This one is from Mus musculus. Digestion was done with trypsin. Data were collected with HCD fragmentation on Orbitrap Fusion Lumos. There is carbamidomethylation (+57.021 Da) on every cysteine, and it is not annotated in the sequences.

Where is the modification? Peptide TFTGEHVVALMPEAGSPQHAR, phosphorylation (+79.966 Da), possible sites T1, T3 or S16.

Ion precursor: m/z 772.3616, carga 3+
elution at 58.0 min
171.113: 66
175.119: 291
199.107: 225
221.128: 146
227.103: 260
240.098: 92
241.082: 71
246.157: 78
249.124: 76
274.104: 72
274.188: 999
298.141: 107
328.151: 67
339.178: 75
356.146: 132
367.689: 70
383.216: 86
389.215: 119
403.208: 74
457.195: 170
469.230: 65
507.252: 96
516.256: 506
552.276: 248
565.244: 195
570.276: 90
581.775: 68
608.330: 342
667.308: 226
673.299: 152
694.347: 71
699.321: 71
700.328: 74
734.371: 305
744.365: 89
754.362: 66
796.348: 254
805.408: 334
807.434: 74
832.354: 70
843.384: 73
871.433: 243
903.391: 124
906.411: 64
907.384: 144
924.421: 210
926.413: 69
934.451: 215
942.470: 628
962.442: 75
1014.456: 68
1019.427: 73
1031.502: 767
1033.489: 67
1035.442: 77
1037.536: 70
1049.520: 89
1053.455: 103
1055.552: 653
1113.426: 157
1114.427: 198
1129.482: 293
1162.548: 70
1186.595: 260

The peptide is TFTGEHVVALMPEAGS(+79.97)PQHAR, with the modification on S16. What is seen for b9 at 942.470, b10 at 1055.552 and y10 at 1129.482 fits S16 and does not fit T3. A modification at S16 accounts for b9 at 942.470, b10 at 1055.552 and y10 at 1129.482, whereas one at T1 does not.

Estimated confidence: 99%
Marked peaks: 1031.502 y10-H3PO4; 1055.552 b10; 942.470 b9; 516.256 y10-H3PO4++; 608.330 y5; 805.408 y8-H3PO4; 734.371 y7-H3PO4; 1129.482 y10; 175.119 y1; 1186.595 b11; 227.103 int PE; 871.433 b8; 199.107 int PE-CO; 934.451 y9-H3PO4; 565.244 y10++; 673.299 b6; 221.128 a2; 903.391 y8; 298.141 int PEA; 383.216 y3; 246.157 y2; 249.124 b2; 339.178 y6-H3PO4++; 403.208 y8-H3PO4++; 1037.536 b10-H2O; 832.354 y7; 1162.548 y11-H3PO4; 367.689 y7-H3PO4++; 581.775 y11-H3PO4++; 171.113 int VA